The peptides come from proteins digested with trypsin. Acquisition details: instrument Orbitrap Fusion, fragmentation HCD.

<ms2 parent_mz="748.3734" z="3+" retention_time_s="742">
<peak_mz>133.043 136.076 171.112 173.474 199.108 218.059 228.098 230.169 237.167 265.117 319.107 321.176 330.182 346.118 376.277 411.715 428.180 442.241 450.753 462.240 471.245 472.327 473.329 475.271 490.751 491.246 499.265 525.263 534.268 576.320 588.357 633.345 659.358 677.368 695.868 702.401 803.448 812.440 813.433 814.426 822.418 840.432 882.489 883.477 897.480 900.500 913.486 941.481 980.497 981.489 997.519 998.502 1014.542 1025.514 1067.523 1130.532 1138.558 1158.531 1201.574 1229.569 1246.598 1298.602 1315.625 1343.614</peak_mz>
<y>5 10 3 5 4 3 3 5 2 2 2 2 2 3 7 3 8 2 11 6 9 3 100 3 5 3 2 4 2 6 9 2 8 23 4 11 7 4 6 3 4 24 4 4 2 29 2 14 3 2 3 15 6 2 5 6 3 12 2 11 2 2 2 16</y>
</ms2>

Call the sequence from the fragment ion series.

With m/z 748.3734 and charge 3+, the precursor has a neutral mass of 2242.098 Da.

In the y series, reading runs from the C-terminus and begins at water plus a proton (19.018):
y1 376.277: +357.259 = K(+229.16)
y2 473.329: +97.052 = P
y3 588.357: +115.028 = D
y4 702.401: +114.044 = N
y5 803.448: +101.047 = T
y6 900.500: +97.052 = P
y7 1014.542: +114.042 = N
Between the last y ion and the whole peptide (MH+): 1228.56 = an unassigned stretch

b ions read from the N-terminal end; the starting point is a proton (1.007):
b? 475.271: +474.264 = a gap that could be M + N, after taking off the terminal +229.16
b? 576.320: +101.049 = T
b? 677.368: +101.048 = T
b? 840.432: +163.064 = Y
b? 941.481: +101.049 = T
b? 998.502: +57.021 = G
b? 1158.531: +160.029 = C(+57.02)
b? 1229.569: +71.038 = A
b? 1343.614: +114.045 = N

These steps get as far as {474.264}TTYTGC(cam)ANPTNDPK(tmt), leaving the gaps open.

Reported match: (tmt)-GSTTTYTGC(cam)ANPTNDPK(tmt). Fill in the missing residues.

474.264 = (tmt)-GST (calculated 474.264)
Its calculated mass is 2242.094 Da, and the precursor gives 2242.098.

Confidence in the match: 99%
Peak labels: 376.28 (y1) | 473.33 (y2) | 237.17 (y2++) | 588.36 (y3) | 702.40 (y4) | 803.45 (y5) | 900.50 (y6) | 450.75 (y6++) | 1014.54 (y7) | 475.27 (b3) | 576.32 (b4) | 677.37 (b5) | 840.43 (b6) | 941.48 (b7) | 998.50 (b8) | 1158.53 (b9) | 1229.57 (b10) | 1343.61 (b11) | 882.49 (y6-H2O) | 883.48 (y6-NH3) | 442.24 (y6-NH3++) | 997.52 (y7-NH3) | 499.27 (y7-NH3++) | 659.36 (b5-H2O) | 822.42 (b6-H2O) | 980.50 (b8-H2O) | 812.44 (a6) | 913.49 (a7) | 1130.53 (a9) | 1201.57 (a10) | 1315.63 (a11) | 171.11 (internal PT-CO) | 199.11 (internal PT) | 218.06 (internal GC(cam)) | 265.12 (internal TY) | 319.11 (internal TGC(cam)) | 346.12 (internal C(cam)AN) | 428.18 (internal PTND) | 133.04 (immonium C(cam)) | 136.08 (immonium Y) | 230.17 (intact tag)